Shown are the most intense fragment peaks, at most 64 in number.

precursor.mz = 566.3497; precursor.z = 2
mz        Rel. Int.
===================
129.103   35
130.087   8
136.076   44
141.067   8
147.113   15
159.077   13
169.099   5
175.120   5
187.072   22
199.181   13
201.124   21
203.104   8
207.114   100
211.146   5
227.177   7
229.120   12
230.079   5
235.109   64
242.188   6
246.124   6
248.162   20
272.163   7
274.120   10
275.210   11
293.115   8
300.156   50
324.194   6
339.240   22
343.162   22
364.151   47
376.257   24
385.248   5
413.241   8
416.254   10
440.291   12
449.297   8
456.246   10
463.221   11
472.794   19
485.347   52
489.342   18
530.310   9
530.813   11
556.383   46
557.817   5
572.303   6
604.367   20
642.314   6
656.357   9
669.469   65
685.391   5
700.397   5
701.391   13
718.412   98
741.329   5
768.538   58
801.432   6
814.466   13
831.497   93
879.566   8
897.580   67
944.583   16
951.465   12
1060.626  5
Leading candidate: AYEVLAPLKK - probable, 90%
Elemental formula: C54H90N12O14 | Theoretical neutral mass: 1130.6699 Da | Mass error: +13.2 ppm | Explained intensity: 55% | Cleavages seen: 7 of 9 | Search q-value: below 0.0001 | Source protein: Methyl-accepting chemotaxis protein (DVU_1857, Q72AY3) | Position in protein: 104-113 | Protein's organism: Nitratidesulfovibrio vulgaris | Measured neutral mass: 1130.685 Da
Fragment assignments: 147.113 y1; 275.210 y2; 485.347 y4; 556.383 y5; 669.469 y6; 768.538 y7; 897.580 y8; 449.297 y8 2+; 235.109 b2; 364.151 b3; 463.221 b4; 129.103 y1-H2O; 130.087 y1-NH3; 376.257 y7-NH3 2+; 879.566 y8-H2O; 440.291 y8-H2O 2+; 207.114 a2; 169.099 internal-AP; 201.124 internal-EV-CO; 211.146 internal-PL; 229.120 internal-EV; 242.188 internal-LK; 293.115 internal-YE; 339.240 internal-PLK; 136.076 imm. Y
Likely interfering peptide: ADILNDIKTK, 2+, precursor 565.83. Ions: 187.072 b2; 248.162 y2; 300.156 b3; 413.241 b4; 489.342 y4; 604.367 y5; 642.314 b6; 718.412 y6; 831.497 y7; 944.583 y8

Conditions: Organisms in this study: Nitratidesulfovibrio vulgaris str. Hildenborough and Methanococcus maripaludis S2. Experimental condition: material: whole cells; medium: CCMA medium, anaerobic, 37 °C; time: stationary phase. Digestion of the proteins employed trypsin. Instrument and fragmentation method: Orbitrap Exploris 480, HCD.